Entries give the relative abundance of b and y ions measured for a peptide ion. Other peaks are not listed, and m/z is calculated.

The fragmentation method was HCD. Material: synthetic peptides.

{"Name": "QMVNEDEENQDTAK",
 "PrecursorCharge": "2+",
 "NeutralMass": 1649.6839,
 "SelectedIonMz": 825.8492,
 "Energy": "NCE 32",
 "moz": [147.113,218.150,260.106,319.198,359.175,434.225,562.283,676.326,805.369,934.411,1049.438,1178.481,1292.524,1391.592],
 "i": [23.0,32.0,74.0,43.0,42.0,44.0,21.0,49.0,36.0,52.0,100.0,50.0,95.0,67.0],
 "ion": ["y1","y2","b2","y3","b3","y4","y5","y6","y7","y8","y9","y10","y11","y12"]}

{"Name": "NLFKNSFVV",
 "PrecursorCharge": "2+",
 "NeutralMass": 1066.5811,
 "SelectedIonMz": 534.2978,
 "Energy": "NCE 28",
 "moz": [118.086,217.155,228.134,352.690,375.203,426.224,475.758,503.298,617.341,693.393,704.373,840.461,851.441,950.509,953.545],
 "i": [44.0,37.0,41.0,6.0,22.0,9.0,2.0,1.0,6.0,15.0,40.0,65.0,100.0,23.0,2.0],
 "ion": ["y1","y2","b2","b6 2+","b3","b7 2+","b8 2+","b4","b5","y6","b6","y7","b7","b8","y8"]}

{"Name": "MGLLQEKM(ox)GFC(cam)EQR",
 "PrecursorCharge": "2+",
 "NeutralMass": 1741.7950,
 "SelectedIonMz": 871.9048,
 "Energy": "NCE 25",
 "moz": [175.119,302.153,303.178,415.237,432.220,543.296,592.251,664.790,672.339,721.332,796.341,800.433,943.376,947.469,1071.471,1200.514,1328.572,1440.632],
 "i": [37.0,46.0,40.0,15.0,14.0,17.0,28.0,40.0,71.0,75.0,75.0,42.0,100.0,36.0,87.0,51.0,55.0,15.0],
 "ion": ["y1","b3","y2","b4","y3","b5","y4","y10 2+","b6","y11 2+","y6","b7","y7","b8","y8","y9","y10","b12"]}

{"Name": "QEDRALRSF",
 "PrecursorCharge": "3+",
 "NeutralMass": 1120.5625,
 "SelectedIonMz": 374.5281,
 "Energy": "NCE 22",
 "moz": [166.086,253.118,258.108,261.655,297.174,357.182,375.224,409.219,432.738,478.749,497.259,522.303,593.341],
 "i": [18.0,7.0,1.0,3.0,3.0,2.0,65.0,76.0,100.0,2.0,54.0,40.0,18.0],
 "ion": ["y1","y2","b2","y4 2+","y5 2+","b6 2+","y6 2+","y3","y7 2+","b8 2+","y8 2+","y4","y5"]}

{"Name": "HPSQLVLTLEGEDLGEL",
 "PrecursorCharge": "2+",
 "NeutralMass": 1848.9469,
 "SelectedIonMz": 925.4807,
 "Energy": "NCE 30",
 "moz": [132.102,235.119,261.145,318.166,431.250,438.751,495.293,559.814,563.294,652.846,662.362,710.359,775.446,859.933,876.494,989.578,1118.620,1175.642,1304.684,1419.711,1532.796],
 "i": [14.0,61.0,13.0,20.0,13.0,24.0,11.0,24.0,29.0,11.0,76.0,14.0,100.0,11.0,73.0,64.0,65.0,11.0,25.0,57.0,18.0],
 "ion": ["y1","b2","y2","y3","y4","b8 2+","b9 2+","b10 2+","b5","b12 2+","b6","b13 2+","b7","b16 2+","b8","b9","b10","b11","b12","b13","b14"]}

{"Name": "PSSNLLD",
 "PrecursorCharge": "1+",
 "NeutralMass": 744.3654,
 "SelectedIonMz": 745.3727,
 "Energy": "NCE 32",
 "moz": [185.092,272.124,386.167,499.251,612.335],
 "i": [18.0,15.0,82.0,100.0,29.0],
 "ion": ["b2","b3","b4","b5","b6"]}

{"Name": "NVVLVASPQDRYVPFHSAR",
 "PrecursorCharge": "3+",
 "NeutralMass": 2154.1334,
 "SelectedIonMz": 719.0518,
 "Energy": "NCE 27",
 "moz": [175.119,214.119,313.187,357.688,426.271,525.340,566.804,596.377,714.368,736.873,780.389,815.908,865.442,921.984,971.518,976.500,1132.601],
 "i": [4.0,40.0,39.0,3.0,16.0,4.0,7.0,2.0,9.0,13.0,24.0,63.0,71.0,100.0,92.0,2.0,1.0],
 "ion": ["y1","b2","b3","y6 2+","b4","b5","y9 2+","b6","y6","y12 2+","y13 2+","y14 2+","y15 2+","y16 2+","y17 2+","y8","y9"]}

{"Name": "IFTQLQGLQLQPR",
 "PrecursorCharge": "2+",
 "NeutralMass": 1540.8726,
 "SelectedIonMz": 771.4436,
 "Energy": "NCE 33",
 "moz": [175.119,261.160,272.172,362.207,400.230,470.272,490.266,513.314,526.814,603.350,641.373,731.409,754.457,788.430,811.478,901.514,939.537,1052.621,1180.680,1281.727,1428.796],
 "i": [12.0,52.0,84.0,13.0,30.0,2.0,18.0,27.0,1.0,7.0,40.0,2.0,16.0,3.0,100.0,1.0,90.0,55.0,16.0,25.0,2.0],
 "ion": ["y1","b2","y2","b3","y3","y8 2+","b4","y4","y9 2+","b5","y5","b6","y6","b7","y7","b8","y8","y9","y10","y11","y12"]}